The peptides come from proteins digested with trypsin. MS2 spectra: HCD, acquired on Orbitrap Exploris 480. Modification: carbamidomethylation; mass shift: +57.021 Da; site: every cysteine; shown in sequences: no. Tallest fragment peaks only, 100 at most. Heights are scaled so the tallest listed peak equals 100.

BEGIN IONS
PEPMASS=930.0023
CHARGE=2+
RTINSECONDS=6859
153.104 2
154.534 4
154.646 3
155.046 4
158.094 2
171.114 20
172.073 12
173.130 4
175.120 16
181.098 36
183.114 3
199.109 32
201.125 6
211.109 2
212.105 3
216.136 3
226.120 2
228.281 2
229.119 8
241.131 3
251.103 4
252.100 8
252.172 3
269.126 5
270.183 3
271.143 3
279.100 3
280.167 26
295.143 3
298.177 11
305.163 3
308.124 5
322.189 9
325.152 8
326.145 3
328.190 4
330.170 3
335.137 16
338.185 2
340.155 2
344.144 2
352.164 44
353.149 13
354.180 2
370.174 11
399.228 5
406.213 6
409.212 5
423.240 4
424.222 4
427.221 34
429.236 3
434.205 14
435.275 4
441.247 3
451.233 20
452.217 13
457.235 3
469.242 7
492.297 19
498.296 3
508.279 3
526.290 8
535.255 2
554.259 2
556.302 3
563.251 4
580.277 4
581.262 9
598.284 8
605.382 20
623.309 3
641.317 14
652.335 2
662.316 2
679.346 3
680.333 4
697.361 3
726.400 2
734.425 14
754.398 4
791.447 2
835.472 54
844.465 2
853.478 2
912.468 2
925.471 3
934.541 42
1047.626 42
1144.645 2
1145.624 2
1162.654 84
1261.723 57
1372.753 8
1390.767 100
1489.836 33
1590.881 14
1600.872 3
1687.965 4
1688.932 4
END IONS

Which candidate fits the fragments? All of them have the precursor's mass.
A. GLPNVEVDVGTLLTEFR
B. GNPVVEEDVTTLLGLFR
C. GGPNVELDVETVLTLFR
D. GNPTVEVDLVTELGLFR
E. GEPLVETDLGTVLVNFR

D; GNPTVEVDLVTELGLFR. Number of matched b and y ions: 4 for A, 9 for B, 6 for C, 22 for D and 2 for E.

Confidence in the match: 99%
Interpreted peaks:
155.046: b2-NH3
158.094: y1-NH3
171.114: int(LG)
172.073: b2
173.130: int(TV-CO)
175.120: y1
181.098: int(PT-H2O)
183.114: int(TV-H2O)
199.109: int(PT)
201.125: int(TV)
211.109: int(VE-H2O)
212.105: int(NP)
229.119: int(VE)
241.131: a3
252.100: b3-NH3
269.126: b3
280.167: int(PTV-H2O)
298.177: int(PTV)
305.163: y2-NH3
322.189: y2
328.190: int(VEV)
330.170: int(TVE)
352.164: b4-H2O
353.149: b4-NH3
370.174: b4
427.221: int(PTVE)
429.236: int(TVEV)
435.275: y3
441.247: a5
451.233: b5-H2O
452.217: b5-NH3
457.235: int(EVDL)
469.242: b5
492.297: y4
526.290: int(PTVEV)
580.277: b6-H2O
581.262: b6-NH3
598.284: b6
605.382: y5
641.317: int(PTVEVD)
679.346: b7-H2O
680.333: b7-NH3
697.361: b7
734.425: y6
835.472: y7
844.465: y15²⁺
925.471: b9
934.541: y8
1047.626: y9
1144.645: y10-H2O
1145.624: y10-NH3
1162.654: y10
1261.723: y11
1372.753: y12-H2O
1390.767: y12
1489.836: y13
1590.881: y14